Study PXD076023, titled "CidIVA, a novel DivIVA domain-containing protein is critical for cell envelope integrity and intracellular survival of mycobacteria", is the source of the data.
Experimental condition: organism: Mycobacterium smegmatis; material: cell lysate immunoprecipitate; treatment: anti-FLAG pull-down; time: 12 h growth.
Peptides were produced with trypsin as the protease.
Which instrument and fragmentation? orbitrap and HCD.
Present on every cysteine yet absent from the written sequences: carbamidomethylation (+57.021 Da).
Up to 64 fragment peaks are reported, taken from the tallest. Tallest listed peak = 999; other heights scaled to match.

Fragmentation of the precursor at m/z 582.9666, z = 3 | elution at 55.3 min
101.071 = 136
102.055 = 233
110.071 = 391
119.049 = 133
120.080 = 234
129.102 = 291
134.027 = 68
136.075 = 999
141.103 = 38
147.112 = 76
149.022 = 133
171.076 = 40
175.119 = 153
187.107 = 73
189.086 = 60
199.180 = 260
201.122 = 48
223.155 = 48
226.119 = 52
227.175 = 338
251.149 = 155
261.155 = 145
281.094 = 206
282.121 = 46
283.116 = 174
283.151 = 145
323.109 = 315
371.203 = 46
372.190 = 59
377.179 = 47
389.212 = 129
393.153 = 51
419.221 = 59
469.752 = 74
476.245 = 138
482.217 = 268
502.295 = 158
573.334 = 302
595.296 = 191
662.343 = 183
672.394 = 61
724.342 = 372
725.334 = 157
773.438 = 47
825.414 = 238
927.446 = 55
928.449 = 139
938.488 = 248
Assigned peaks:
Q immonium 101.071
E immonium 102.055
H immonium 110.071
y1-H2O 129.102
Y immonium 136.075
y1 147.112
int(ST-H2O) 171.076
int(ST) 189.086
int(TV) 201.122
a2 223.155
b2 251.149
y2 261.155
y3-H2O 371.203
y3-NH3 372.190
y3 389.212
b4 482.217
y4 502.295
y5 573.334
b5 595.296
y6 672.394
b6 724.342
Peptide call: HLACLEYSTVAIQNK
How sure: firm
Chemical formula: C76H123N21O24S
Monoisotopic mass: 1745.8771 Da
Share of listed intensity explained: 53%
Bonds covered: 10 of 14
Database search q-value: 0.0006
Order not fixed by the main ion series: H1-L2, A3-C4, Y7-T9